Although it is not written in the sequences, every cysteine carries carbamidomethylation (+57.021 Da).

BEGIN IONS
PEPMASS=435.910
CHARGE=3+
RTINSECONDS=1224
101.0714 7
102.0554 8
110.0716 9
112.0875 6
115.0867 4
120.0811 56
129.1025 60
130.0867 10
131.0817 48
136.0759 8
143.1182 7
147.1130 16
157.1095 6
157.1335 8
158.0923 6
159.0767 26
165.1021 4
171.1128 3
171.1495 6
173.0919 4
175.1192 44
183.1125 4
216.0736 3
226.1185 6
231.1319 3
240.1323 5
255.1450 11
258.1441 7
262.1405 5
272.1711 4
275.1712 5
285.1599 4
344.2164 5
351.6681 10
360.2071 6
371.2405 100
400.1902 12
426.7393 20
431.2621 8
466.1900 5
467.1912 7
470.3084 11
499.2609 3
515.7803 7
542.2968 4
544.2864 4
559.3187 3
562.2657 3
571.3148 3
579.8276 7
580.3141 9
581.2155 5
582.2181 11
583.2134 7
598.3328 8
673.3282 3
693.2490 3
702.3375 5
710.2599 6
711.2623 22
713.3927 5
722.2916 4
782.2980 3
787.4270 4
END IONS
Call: FKDKEVQGVQK
Match probability: 99%
Modifications: none
Calculated monoisotopic mass: 1304.7089 Da
Matched intensity: 29%
Protein match: Heat shock protein 70 (Hsp, D8LBY7)
Neutral mass: 1304.708 Da
Order not fixed by the main ion series: D3-K4, E5-V6, G8-V9
Marked peaks:
147.1130 → y1
275.1712 → y2
431.2621 → y4
559.3187 → y5
787.4270 → y7
515.7803 → y9^2+
579.8276 → y10^2+
580.3141 → b10^2+
129.1025 → y1-H2O
130.0867 → y1-NH3
258.1441 → y2-NH3
542.2968 → y5-NH3
101.0714 → immonium Q
102.0554 → immonium E
120.0811 → immonium F

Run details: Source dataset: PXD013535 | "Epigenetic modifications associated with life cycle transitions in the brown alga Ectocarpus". The sample originates from Ectocarpus siliculosus. Conditions of this sample: strain: Ec32; material: histones from isolated nuclei; extract: acid-extracted histones, SDS-PAGE gel band, protease digest. Cleavage enzyme: trypsin. MS2 spectra: HCD, acquired on Q Exactive HF-X.